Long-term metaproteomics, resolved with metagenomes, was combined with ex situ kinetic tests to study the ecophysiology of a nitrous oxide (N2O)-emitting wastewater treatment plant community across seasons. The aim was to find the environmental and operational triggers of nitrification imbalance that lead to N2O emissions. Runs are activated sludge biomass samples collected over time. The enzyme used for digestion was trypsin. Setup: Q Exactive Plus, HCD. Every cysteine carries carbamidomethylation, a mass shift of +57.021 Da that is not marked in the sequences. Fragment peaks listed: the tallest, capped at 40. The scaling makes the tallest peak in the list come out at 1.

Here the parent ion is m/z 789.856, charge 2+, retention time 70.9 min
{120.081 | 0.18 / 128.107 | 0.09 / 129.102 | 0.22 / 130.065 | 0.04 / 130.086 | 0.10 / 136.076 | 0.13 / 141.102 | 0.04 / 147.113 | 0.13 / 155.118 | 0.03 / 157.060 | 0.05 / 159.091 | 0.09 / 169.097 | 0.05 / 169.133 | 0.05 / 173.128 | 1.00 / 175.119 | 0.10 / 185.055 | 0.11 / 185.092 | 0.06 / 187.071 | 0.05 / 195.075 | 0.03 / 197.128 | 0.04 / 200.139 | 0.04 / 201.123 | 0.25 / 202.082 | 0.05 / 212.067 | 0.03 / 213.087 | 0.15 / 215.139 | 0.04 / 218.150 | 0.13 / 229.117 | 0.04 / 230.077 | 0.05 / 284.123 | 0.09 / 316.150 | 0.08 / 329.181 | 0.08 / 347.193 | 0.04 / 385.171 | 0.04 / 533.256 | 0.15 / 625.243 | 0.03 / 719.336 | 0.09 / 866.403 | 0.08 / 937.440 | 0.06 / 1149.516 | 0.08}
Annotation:
| m/z | ion |
|---|---|
| 147.113 | y1+ +K |
| 218.150 | y2+ +A |
| 347.193 | y3+ +E |
| 533.256 | y5+ +GE |
| 719.336 | y6+ +W |
| 866.403 | y7+ +F |
| 937.440 | y8+ +A |
| 1149.516 | y10+ +PD |
| 201.123 | b2+ +SI |
| 316.150 | b3+ +D |
| 129.102 | y1-H2O+ |
| 130.086 | y1-NH3+ |
| 200.139 | y2-H2O+ |
| 329.181 | y3-H2O+ |
| 625.243 | b6-NH3+ |
| 173.128 | a2+ |
| 185.092 | internal PD-CO |
| 187.071 | internal DA |
| 202.082 | internal DN-CO |
| 213.087 | internal PD |
| 229.117 | internal ID |
| 230.077 | internal DN |
| 284.123 | internal PDA |
| 120.081 | imm(F) |
| 159.091 | imm(W) |
Proposed sequence: SIDNPDAFWGEEAK - 99%
PTMs: none | Molecular formula: C70H99N17O25 | Intensity explained: 79% | Bonds covered: 10 of 13 | Observed mass: 1577.697 Da | Order not shown by the fragments: S1-I2, P5-D6, G10-E11